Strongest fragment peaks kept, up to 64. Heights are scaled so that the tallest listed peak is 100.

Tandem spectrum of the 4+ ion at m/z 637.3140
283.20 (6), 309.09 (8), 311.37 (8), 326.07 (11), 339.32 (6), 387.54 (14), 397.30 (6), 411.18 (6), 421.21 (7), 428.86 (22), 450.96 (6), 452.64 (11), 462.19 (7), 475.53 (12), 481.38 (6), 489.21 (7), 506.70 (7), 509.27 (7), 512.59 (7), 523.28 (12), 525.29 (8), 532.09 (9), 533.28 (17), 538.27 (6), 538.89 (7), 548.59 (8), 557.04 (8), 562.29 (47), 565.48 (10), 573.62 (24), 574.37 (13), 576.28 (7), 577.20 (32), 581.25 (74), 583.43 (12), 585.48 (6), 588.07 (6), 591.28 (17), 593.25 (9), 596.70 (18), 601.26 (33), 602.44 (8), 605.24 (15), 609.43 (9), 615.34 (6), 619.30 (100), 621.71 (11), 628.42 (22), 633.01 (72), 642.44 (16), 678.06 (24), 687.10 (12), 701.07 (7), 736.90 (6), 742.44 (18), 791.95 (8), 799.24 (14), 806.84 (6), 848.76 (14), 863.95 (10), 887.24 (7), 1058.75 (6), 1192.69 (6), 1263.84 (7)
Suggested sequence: EGDLRLHELEAHADADTAAEARR (0.99)
Molecular formula: C104H168N36O39
Theoretical neutral mass: 2545.2269 Da
Precursor mass error: -0.0 ppm
Explained intensity: 21%
Precursor neutral mass: 2545.227 Da
Matched peaks: 678.06 -> y13^2, 573.62 -> y11^2, 428.86 -> y12^3, 742.44 -> y14^2, 596.70 -> b10^2, 533.28 -> y15^3, 642.44 -> y12^2, 799.24 -> y15^2, 621.71 -> y17^3, 701.07 -> b12^2, 887.24 -> b16^2, 538.27 -> y10^2, 397.30 -> b4-H2O, 1192.69 -> b10, 411.18 -> b7^2

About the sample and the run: Sample details: run type: fraction series; organism: Candidatus Nanohaloarchaeum antarcticus with Halorubrum lacusprofundi (enrichment co-culture); material: cells (whole cell protein extract); extract: SDS-PAGE gel slice, in-gel trypsin digest; fraction: gel slice below 52 kDa. The protein sample was treated with trypsin for digestion. Mass spectrometer: Orbitrap Fusion Lumos. The fragment scans are low resolution (about ±0.5 m/z).